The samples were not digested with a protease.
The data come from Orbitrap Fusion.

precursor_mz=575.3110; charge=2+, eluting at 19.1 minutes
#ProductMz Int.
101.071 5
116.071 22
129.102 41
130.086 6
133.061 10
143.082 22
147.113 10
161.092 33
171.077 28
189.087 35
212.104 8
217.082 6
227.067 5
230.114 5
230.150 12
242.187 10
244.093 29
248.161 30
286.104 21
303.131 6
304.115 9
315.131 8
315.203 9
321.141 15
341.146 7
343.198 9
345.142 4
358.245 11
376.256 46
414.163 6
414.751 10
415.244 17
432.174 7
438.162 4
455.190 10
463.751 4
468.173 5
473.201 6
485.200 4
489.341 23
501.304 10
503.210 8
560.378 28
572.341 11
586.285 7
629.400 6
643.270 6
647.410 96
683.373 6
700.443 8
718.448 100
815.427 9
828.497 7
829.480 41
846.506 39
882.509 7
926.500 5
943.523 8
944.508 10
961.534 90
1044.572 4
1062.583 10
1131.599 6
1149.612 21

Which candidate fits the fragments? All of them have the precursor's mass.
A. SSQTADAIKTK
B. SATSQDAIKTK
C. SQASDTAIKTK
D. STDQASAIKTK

Answer: D
b and y ions with a match: 7 for A, 6 for B, 6 for C and 14 for D.

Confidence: 0.99
Fragment assignments: 101.071 [imm(Q)]; 129.102 [y_1-H2O+]; 130.086 [y_1-NH3+]; 147.113 [y_1+]; 161.092 [a_2+]; 171.077 [b_2-H2O+]; 189.087 [b_2+]; 212.104 [ASA-H2O internal]; 217.082 [TD internal]; 230.114 [ASA internal]; 230.150 [y_2-H2O+]; 242.187 [IK internal]; 244.093 [DQ internal]; 248.161 [y_2+]; 286.104 [b_3-H2O+]; 304.115 [b_3+]; 315.131 [DQA internal]; 315.203 [y_6-H2O++]; 343.198 [ASAI internal]; 345.142 [TDQ internal]; 358.245 [y_3-H2O+]; 376.256 [y_3+]; 414.163 [b_4-H2O+]; 414.751 [y_8-H2O++]; 415.244 [y_8-NH3++]; 432.174 [b_4+]; 485.200 [b_5-H2O+]; 489.341 [y_4+]; 503.210 [b_5+]; 560.378 [y_5+]; 629.400 [y_6-H2O+]; 643.270 [b_7-H2O+]; 647.410 [y_6+]; 700.443 [y_7-H2O+]; 718.448 [y_7+]; 828.497 [y_8-H2O+]; 829.480 [y_8-NH3+]; 846.506 [y_8+]; 943.523 [y_9-H2O+]; 944.508 [y_9-NH3+]; 961.534 [y_9+]; 1044.572 [y_10-H2O+]; 1062.583 [y_10+]; 1149.612 [prec+]